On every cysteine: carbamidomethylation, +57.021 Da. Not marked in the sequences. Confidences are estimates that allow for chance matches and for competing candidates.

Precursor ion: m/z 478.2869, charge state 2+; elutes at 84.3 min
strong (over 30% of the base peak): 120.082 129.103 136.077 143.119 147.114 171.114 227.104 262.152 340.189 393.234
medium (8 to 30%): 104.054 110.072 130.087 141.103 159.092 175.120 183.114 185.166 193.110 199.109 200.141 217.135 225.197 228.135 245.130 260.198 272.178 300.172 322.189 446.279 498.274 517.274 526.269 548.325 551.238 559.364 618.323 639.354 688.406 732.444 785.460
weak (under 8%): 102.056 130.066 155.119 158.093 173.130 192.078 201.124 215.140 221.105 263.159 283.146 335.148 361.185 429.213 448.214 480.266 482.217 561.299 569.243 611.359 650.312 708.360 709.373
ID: VAPELWLK [0.99]
Modified residues: none; Elemental formula: C47H74N10O11; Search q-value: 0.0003; Protein match: Lysyl-tRNA synthetase (MSK1, A0A1D8PQY7); Position in protein: 269-276; Organism: Candida albicans; Neutral mass: 954.559 Da
Labelled peaks: 393.234 y6++; 143.119 a2+; 147.114 y1+; 340.189 int PEL; 129.103 y1-H2O+; 171.114 b2+; 785.460 y6+; 130.087 y1-NH3+; 688.406 y5+; 559.364 y4+; 159.092 imm(W); 260.198 y2+; 526.269 int PELW; 446.279 y3+; 639.354 int PELWL; 429.213 int ELW; 102.056 imm(E)

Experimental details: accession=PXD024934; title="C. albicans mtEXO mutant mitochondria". Origin (species): Candida albicans. Sample conditions: material: isolated mitochondria; extract: FASP trypsin digest. Proteolysis: trypsin. The instrument in this experiment was LTQ Orbitrap Elite; ions were fragmented by HCD.